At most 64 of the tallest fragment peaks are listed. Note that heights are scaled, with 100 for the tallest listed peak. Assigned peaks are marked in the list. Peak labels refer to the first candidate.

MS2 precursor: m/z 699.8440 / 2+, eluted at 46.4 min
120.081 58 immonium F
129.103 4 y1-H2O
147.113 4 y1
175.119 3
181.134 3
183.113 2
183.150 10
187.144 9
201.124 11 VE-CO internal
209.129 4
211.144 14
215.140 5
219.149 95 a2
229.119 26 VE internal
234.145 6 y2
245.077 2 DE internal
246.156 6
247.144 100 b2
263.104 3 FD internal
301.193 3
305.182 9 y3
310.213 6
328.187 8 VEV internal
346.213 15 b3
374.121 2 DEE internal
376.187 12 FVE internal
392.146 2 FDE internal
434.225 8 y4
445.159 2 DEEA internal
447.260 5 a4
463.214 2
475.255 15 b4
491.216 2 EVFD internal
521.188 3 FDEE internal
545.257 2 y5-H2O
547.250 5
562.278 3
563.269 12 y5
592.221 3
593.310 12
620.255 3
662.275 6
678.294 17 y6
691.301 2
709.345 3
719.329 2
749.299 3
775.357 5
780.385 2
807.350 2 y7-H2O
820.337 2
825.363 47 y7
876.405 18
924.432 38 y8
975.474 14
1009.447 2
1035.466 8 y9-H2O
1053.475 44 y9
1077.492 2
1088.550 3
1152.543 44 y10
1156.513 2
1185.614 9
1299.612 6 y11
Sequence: VFVEVFDEEASK
Estimated probability: 99%
Other contenders: none
Formula: C64H95N13O22 | Monoisotopic mass: 1397.6715 Da | Precursor mass error: +1.4 ppm | Backbone bonds with an ion: 11 of 11 | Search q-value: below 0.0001 | Protein match: GMP synthase [glutamine-hydrolyzing] (guaA, Q7N3K4) | Position in protein: 314-325 | Protein's organism: Photorhabdus laumondii

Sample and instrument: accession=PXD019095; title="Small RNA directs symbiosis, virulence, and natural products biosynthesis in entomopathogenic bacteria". In terms of species, the sample is from Photorhabdus laumondii. Cleaved with trypsin. Measurements were performed with Q Exactive as the instrument.